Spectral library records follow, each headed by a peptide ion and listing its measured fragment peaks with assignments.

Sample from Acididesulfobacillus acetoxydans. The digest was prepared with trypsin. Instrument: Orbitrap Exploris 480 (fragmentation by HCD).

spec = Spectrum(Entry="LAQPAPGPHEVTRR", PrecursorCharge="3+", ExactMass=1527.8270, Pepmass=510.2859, Mz=[101.072, 129.103, 141.104, 147.114, 157.135, 169.099, 173.093, 175.120, 185.129, 200.104, 202.155, 237.137, 313.188, 350.194, 404.750, 406.226, 442.908, 447.751, 461.743, 476.263, 501.783, 502.282, 516.275, 524.789, 551.794, 560.308, 600.323, 608.834, 652.394, 655.839, 663.858, 664.353, 671.377, 672.863, 690.863, 708.381, 785.420, 821.384, 846.465, 1042.548], rel_int=[25, 3, 2, 2, 12, 2, 2, 9, 10, 3, 2, 3, 4, 8, 4, 2, 20, 3, 3, 4, 4, 7, 10, 38, 2, 9, 6, 100, 2, 2, 4, 15, 2, 5, 3, 9, 3, 4, 2, 2], ann=["imm Q", "", "internal PA-CO", "", "a2", "internal PA", "", "y1", "b2", "internal AQ", "", "", "b3", "", "", "y11^3", "", "y7^2", "", "y8^2", "", "", "y9-NH3^2", "y9^2", "y10-NH3^2", "y10^2", "y11-NH3^2", "y11^2", "", "", "y12-H2O^2", "y12-NH3^2", "", "y12^2", "", "y13^2", "", "", "", ""])
Probability: 0.99

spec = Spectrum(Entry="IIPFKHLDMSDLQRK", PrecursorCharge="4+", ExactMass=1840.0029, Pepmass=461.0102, Mz=[120.081, 129.103, 136.076, 145.098, 147.114, 157.135, 173.094, 185.130, 199.182, 217.136, 227.179, 244.166, 272.683, 281.662, 369.704, 385.260, 404.721, 439.234, 446.271, 492.280, 536.255, 538.955, 542.325, 544.360, 598.871, 621.819, 624.753, 634.381, 659.387, 684.358, 685.369, 685.866, 689.378, 695.381, 746.415, 748.419, 759.402, 759.901, 992.485, 993.505], rel_int=[24, 55, 14, 21, 24, 20, 19, 18, 100, 23, 16, 16, 23, 14, 16, 19, 18, 19, 37, 24, 19, 78, 14, 24, 13, 50, 14, 26, 23, 15, 17, 34, 17, 28, 24, 31, 29, 32, 21, 14], ann=["imm F", "y1-H2O", "", "", "y1", "", "", "", "a2", "", "b2", "", "y4^2", "", "", "", "", "y7^2", "", "", "", "y13^3", "", "y4", "", "y10^2", "", "", "y5", "", "", "y11^2", "", "", "y6", "", "y12^2", "y12^2 isotope", "y8", ""])
Probability: 0.99